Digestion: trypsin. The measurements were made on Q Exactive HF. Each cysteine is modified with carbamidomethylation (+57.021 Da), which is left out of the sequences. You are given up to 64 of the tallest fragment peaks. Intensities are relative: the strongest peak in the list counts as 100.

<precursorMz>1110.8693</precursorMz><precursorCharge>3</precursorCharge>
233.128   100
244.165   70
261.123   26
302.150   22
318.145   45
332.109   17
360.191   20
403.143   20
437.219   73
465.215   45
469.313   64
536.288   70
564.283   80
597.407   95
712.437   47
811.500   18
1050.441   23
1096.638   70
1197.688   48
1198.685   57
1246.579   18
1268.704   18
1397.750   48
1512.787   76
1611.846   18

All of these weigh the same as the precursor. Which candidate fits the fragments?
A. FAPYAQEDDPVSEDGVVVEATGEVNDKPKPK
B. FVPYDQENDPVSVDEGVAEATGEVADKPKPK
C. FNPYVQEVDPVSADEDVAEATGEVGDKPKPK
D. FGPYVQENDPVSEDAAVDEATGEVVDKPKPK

Final answer: D, FGPYVQENDPVSEDAAVDEATGEVVDKPKPK. Series b and y, matched ions: 4 for A, 4 for B, 4 for C and 16 for D.

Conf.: firm
Fragment annotation:
int. PY-CO 233.128
y2 244.165
int. PY 261.123
b3 302.150
int. GPY 318.145
int. SED 332.109
int. PYV 360.191
int. SEDA 403.143
a4 437.219
b4 465.215
y4 469.313
a5 536.288
b5 564.283
y5 597.407
y6 712.437
y7 811.500
b9 1050.441
y10 1096.638
y11 1197.688
y11+i 1198.685
b11 1246.579
y12 1268.704
y13 1397.750
y14 1512.787
y15 1611.846